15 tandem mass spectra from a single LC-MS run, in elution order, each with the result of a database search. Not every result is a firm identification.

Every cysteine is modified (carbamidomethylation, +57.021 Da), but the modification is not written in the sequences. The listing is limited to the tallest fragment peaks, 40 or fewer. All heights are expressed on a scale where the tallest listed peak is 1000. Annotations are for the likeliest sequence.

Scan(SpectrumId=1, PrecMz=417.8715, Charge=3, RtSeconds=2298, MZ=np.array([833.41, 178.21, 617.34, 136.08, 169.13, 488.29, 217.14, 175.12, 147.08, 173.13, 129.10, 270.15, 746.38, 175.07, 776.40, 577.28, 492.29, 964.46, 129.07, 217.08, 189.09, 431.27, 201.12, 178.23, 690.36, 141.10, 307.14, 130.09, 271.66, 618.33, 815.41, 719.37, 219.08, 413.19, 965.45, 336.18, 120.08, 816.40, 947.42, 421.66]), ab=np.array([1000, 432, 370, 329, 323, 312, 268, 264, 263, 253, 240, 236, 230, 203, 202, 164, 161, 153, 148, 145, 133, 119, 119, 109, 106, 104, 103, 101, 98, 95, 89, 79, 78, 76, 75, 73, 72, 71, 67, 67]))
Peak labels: 175.12 [y(1)], 488.29 [y(3)], 617.34 [y(4)], 746.38 [y(5)], 833.41 [y(6)], 964.46 [y(7)], 175.07 [b(2)], 815.41 [y(6)-H2O], 816.40 [y(6)-NH3], 947.42 [y(7)-NH3], 270.15 [b(3)-H2O], 147.08 [a(2)], 173.13 [internal-SL-CO], 189.09 [internal-SE-CO], 201.12 [internal-SL], 217.08 [internal-SE], 219.08 [internal-MS]
Plausible peptides:
- SSLMSEEAK(gg)R - 0.99
Precursor mass error: +0.1 ppm
Bonds covered: 7 of 9
Source protein: Syntaxin-8 (STX8, Q9UNK0)
Measured neutral mass: 1250.593 Da
Stretches of unproven order: A8-K9

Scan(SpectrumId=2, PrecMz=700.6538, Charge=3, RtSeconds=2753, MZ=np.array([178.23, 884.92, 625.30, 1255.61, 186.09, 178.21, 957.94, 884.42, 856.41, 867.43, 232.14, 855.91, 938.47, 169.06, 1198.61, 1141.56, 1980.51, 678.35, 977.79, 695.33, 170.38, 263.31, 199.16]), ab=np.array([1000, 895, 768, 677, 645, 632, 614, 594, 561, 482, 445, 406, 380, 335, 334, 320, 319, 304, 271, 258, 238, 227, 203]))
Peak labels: 232.14 [y(2)], 625.30 [y(5)], 867.43 [y(6)], 938.47 [y(7)], 1198.61 [y(9)], 1255.61 [y(10)], 855.91 [y(14)++], 884.42 [y(15)++], 957.94 [y(16)++], 186.09 [b(2)], 169.06 [b(2)-NH3], 856.41 [y(14)++ M+1], 884.92 [y(15)++ M+1]
Plausible peptides:
- GQM(ox)GPTEQGPYAK(gg)TYEGR - 0.99
Precursor mass error: +0.8 ppm
Bonds covered: 9 of 17
Source protein: Chloride channel CLIC-like protein 1 (CLCC1, Q96S66)
Measured neutral mass: 2098.940 Da
Stretches of unproven order: G1-Q2, P5-Q8, P10-Y11, T14-E16, G17-R18

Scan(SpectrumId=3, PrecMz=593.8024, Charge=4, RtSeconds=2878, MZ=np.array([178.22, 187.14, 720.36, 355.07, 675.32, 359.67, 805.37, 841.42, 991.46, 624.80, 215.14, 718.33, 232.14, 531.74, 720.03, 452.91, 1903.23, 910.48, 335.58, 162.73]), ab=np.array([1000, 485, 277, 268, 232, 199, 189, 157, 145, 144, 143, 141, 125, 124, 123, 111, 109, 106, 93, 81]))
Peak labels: 232.14 [y(2)], 718.33 [y(6)], 359.67 [y(6)++], 805.37 [y(7)], 991.46 [y(8)], 531.74 [y(9)++], 624.80 [y(11)++], 675.32 [y(12)++], 720.03 [y(19)+++], 215.14 [b(2)], 910.48 [b(8)], 187.14 [a(2)]
Plausible peptides:
- TLSGHTAK(gg)ITSVAWSPHHDGR - 0.90
Precursor mass error: +1.0 ppm
Bonds covered: 9 of 20
Source protein: Gem-associated protein 5 (GEMIN5, Q8TEQ6)
Measured neutral mass: 2371.180 Da
Stretches of unproven order: T1-L2, S3-K8, S11-V12, P16-D19, G20-R21

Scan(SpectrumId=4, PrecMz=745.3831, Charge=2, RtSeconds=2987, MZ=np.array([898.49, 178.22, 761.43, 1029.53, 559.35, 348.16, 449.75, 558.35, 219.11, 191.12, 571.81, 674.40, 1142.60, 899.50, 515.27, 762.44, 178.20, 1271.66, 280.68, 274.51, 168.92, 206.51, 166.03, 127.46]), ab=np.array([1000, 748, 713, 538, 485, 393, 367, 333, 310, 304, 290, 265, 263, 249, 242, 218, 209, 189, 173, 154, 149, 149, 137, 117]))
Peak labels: 674.40 [y(5)], 761.43 [y(6)], 898.49 [y(7)], 449.75 [y(7)++], 1029.53 [y(8)], 515.27 [y(8)++], 1142.60 [y(9)], 571.81 [y(9)++], 1271.66 [y(10)], 219.11 [b(2)], 348.16 [b(3)], 191.12 [a(2)]
Plausible peptides:
- AFELMHSGK(gg)SIR - 0.99
Precursor mass error: +0.6 ppm
Bonds covered: 6 of 11
Source protein: Alcohol dehydrogenase class-3 (ADH5, P11766)
Measured neutral mass: 1488.752 Da
Stretches of unproven order: A1-F2, G8-R12

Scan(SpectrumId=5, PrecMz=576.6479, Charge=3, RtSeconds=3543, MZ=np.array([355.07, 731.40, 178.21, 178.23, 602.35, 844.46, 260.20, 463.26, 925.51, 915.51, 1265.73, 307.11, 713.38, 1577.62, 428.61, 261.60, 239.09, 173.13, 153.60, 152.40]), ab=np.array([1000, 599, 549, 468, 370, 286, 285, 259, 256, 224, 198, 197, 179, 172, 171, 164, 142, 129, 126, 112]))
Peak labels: 260.20 [y(2)], 602.35 [y(6)], 731.40 [y(7)], 844.46 [y(8)], 915.51 [y(9)], 713.38 [y(7)-H2O], 173.13 [a(2)]
Plausible peptides:
- LSQNK(gg)QALEGLGDLK - 0.90
Precursor mass error: +0.3 ppm
Bonds covered: 5 of 14
Measured neutral mass: 1726.922 Da
Stretches of unproven order: L1-Q6, G10-D13, L14-K15

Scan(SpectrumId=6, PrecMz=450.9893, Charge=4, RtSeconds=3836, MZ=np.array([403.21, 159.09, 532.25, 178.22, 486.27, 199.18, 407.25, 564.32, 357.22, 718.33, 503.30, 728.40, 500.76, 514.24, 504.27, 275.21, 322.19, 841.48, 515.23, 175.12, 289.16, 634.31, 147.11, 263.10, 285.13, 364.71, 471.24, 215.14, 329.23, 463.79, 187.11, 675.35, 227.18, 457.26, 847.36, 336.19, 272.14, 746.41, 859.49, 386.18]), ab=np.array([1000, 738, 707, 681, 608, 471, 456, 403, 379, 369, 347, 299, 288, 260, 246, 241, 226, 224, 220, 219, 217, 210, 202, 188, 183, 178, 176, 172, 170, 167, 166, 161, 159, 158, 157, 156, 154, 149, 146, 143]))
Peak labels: 175.12 [y(1)], 289.16 [y(2)], 403.21 [y(3)], 532.25 [y(4)], 718.33 [y(5)], 847.36 [y(6)], 357.22 [b(3)], 486.27 [b(4)], 728.40 [b(5)], 364.71 [b(5)++], 841.48 [b(6)], 272.14 [y(2)-NH3], 386.18 [y(3)-NH3], 514.24 [y(4)-H2O], 329.23 [a(3)], 199.18 [internal-LL-CO], 227.18 [internal-LL], 159.09 [imm W]
Plausible peptides:
- RSIEK(gg)LLEWENNR - 0.99
Precursor mass error: +0.1 ppm
Bonds covered: 10 of 12
Source protein: Cysteine-rich hydrophobic domain-containing protein 2 (CHIC2, Q9UKJ5)
Measured neutral mass: 1799.928 Da
Stretches of unproven order: R1-I3

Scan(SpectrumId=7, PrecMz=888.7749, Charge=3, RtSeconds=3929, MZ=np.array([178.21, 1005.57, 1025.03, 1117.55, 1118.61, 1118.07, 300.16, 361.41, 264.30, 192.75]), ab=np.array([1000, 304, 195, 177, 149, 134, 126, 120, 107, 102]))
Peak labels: 1005.57 [y(8)], 1117.55 [y(18)++], 300.16 [b(3)]
Plausible peptides:
- LGEMWNNLNDSEKQPYITK(gg)AAK - 0.55
Measured neutral mass: 2663.303 Da

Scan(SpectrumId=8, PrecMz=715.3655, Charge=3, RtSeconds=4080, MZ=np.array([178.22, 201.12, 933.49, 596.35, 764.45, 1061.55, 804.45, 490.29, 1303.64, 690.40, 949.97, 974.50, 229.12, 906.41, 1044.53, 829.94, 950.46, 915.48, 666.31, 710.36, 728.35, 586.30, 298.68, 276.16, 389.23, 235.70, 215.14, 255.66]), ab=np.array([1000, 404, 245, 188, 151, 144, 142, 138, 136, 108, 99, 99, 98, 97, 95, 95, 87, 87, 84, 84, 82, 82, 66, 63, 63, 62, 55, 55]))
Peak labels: 276.16 [y(2)], 389.23 [y(3)], 490.29 [y(4)], 690.40 [y(6)], 804.45 [y(7)], 933.49 [y(8)], 1061.55 [y(9)], 1303.64 [y(11)], 829.94 [y(13)++], 229.12 [b(2)], 728.35 [b(5)], 915.48 [y(8)-H2O], 1044.53 [y(9)-NH3], 586.30 [y(10)-H2O++], 949.97 [y(15)-NH3++], 710.36 [b(5)-H2O], 201.12 [a(2)], 215.14 [internal-LT]
Plausible peptides:
- DLQEK(gg)INQQENSLTLEK - 0.99
Precursor mass error: -0.5 ppm
Bonds covered: 11 of 16
Source protein: Centromere protein F (CENPF, P49454)
Measured neutral mass: 2143.075 Da
Stretches of unproven order: D1-L2, Q3-E4, N7-Q8, S12-L13, E16-K17

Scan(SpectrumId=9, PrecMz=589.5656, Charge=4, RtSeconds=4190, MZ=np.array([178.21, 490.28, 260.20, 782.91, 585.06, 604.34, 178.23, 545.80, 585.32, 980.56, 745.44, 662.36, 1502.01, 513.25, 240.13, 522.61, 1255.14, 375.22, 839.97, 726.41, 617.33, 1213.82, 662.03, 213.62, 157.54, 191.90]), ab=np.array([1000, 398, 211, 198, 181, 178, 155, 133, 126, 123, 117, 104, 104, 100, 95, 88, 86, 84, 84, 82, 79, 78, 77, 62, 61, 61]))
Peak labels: 260.20 [y(2)], 745.44 [y(7)], 490.28 [y(9)++], 604.34 [y(11)++], 782.91 [y(13)++], 662.36 [y(16)+++], 545.80 [y(10)-H2O++], 240.13 [b(2)-H2O], 513.25 [b(4)-H2O], 585.06 [parent-H2O++++], 585.32 [parent-NH3++++]
Plausible peptides:
- EKLCFLDK(gg)VEPHATIAEIK - 0.90
Precursor mass error: +1.2 ppm
Bonds covered: 6 of 18
Source protein: Very-long-chain enoyl-CoA reductase (TECR, Q9NZ01)
Measured neutral mass: 2354.233 Da
Stretches of unproven order: E1-L3, C4-L6, D7-K8, V9-E10, P11-H12, A13-E17, I18-K19

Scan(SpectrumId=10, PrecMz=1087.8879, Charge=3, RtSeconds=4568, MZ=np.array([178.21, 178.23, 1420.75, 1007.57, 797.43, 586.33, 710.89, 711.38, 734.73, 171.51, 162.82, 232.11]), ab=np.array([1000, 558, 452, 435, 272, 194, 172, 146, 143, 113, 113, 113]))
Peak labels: 797.43 [y(7)], 1007.57 [y(9)], 1420.75 [y(13)], 710.89 [y(13)++], 586.33 [internal-PK(gg)FV]
Plausible peptides:
- VQEQMANCPK(gg)FVPVVPTSQPIPSNIPNR - 0.60
Measured neutral mass: 3260.642 Da

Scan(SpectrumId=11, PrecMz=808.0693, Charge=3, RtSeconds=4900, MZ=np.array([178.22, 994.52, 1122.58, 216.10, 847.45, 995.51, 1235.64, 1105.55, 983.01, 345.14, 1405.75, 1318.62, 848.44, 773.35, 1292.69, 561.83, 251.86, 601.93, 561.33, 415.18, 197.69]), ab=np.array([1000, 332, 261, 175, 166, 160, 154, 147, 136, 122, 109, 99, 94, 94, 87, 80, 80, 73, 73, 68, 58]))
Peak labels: 847.45 [y(6)], 994.52 [y(7)], 1122.58 [y(8)], 1235.64 [y(9)], 1405.75 [y(11)], 983.01 [y(16)++], 216.10 [b(2)], 345.14 [b(3)], 1105.55 [y(8)-NH3], 415.18 [internal-DEGL]
Plausible peptides:
- SQELESVDEGLLQFCANK(gg)LK - 0.90
Precursor mass error: +0.6 ppm
Bonds covered: 8 of 19
Source protein: Rab3 GTPase-activating protein non-catalytic subunit (RAB3GAP2, Q9H2M9)
Measured neutral mass: 2421.186 Da
Stretches of unproven order: S1-Q2, E5-E9, G10-L11, C15-K20

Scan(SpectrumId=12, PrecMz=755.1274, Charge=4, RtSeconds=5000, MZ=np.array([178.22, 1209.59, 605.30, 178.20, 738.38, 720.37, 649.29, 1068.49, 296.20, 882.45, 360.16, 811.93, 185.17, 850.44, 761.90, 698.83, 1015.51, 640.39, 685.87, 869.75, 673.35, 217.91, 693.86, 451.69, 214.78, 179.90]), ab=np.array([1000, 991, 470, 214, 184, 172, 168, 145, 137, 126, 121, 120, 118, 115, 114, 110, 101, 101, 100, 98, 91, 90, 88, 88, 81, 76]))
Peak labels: 850.44 [y(6)], 1209.59 [y(9)], 605.30 [y(9)++], 761.90 [y(12)++], 738.38 [b(7)], 1068.49 [b(11)], 649.29 [b(13)++], 698.83 [b(14)++], 720.37 [b(7)-H2O], 360.16 [internal-PFD]
Plausible peptides:
- ETAHSVLGSDANDVVITVPFDFGEK(gg)QK - 0.85
Precursor mass error: +0.9 ppm
Bonds covered: 7 of 26
Source protein: Heat shock 70 kDa protein 14 (HSPA14, Q0VDF9)
Measured neutral mass: 3016.480 Da
Stretches of unproven order: E1-L7, G8-A11, N12-D13, I16-V18, P19-D21, F22-K27

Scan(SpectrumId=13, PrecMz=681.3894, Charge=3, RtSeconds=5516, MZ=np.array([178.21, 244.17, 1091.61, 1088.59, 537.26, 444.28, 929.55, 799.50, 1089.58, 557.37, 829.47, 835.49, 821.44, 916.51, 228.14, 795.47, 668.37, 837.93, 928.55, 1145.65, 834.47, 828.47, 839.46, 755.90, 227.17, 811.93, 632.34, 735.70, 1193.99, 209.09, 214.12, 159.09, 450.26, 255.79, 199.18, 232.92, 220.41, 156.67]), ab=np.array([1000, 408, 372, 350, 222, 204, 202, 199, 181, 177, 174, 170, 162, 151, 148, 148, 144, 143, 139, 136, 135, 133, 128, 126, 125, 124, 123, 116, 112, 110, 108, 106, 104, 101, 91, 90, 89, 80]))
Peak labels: 244.17 [y(2)], 444.28 [y(4)], 557.37 [y(5)], 799.50 [y(6)], 928.55 [y(7)], 1091.61 [y(8)], 668.37 [b(6)], 209.09 [b(2)-H2O], 537.26 [b(5)-H2O], 821.44 [b(8)-NH3], 834.47 [b(14)-H2O++]
Plausible peptides:
- EPLNTIGLIYEK(gg)ISLPK - 0.90
Precursor mass error: +0.2 ppm
Bonds covered: 7 of 16
Source protein: Serine/threonine-protein kinase TBK1 (TBK1, Q9UHD2)
Measured neutral mass: 2041.146 Da
Stretches of unproven order: E1-I6, G7-I9, S14-L15, P16-K17

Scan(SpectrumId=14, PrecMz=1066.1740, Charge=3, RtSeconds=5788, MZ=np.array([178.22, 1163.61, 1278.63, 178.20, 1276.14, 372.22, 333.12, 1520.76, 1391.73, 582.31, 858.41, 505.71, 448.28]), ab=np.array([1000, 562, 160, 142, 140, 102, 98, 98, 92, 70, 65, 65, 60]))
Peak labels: 1163.61 [y(9)], 582.31 [y(9)++], 1278.63 [y(10)], 1391.73 [y(11)], 1520.76 [y(12)], 333.12 [b(3)]
Plausible peptides:
- MSNWQGAIDSCLEALELDPSNTK(gg)ALYR - 0.60
Measured neutral mass: 3195.500 Da

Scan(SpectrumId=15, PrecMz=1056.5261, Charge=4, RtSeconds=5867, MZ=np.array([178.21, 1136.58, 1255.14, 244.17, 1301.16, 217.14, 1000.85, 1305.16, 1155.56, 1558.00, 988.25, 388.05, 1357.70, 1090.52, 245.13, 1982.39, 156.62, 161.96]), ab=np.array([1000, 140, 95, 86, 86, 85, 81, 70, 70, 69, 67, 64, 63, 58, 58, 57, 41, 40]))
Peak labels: 244.17 [y(2)], 1136.58 [y(10)], 1255.14 [y(21)++], 245.13 [b(2)], 217.14 [a(2)]
Plausible peptides:
- MLLADQGQSWKEEVVTVETWQEGSLK(gg)ASCLYGQLPK - 0.40
- MLLADQGQSWK(gg)EEVVTVETWQEGSLKASCLYGQLPK - 0.20
Measured neutral mass: 4222.075 Da

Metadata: organism=Homo sapiens. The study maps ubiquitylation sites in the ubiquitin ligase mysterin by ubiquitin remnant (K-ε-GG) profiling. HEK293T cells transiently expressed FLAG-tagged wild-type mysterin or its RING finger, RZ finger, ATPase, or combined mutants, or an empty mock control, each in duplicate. Protein digestion was performed with trypsin. Note that the data were acquired on Orbitrap Fusion Lumos with HCD fragmentation.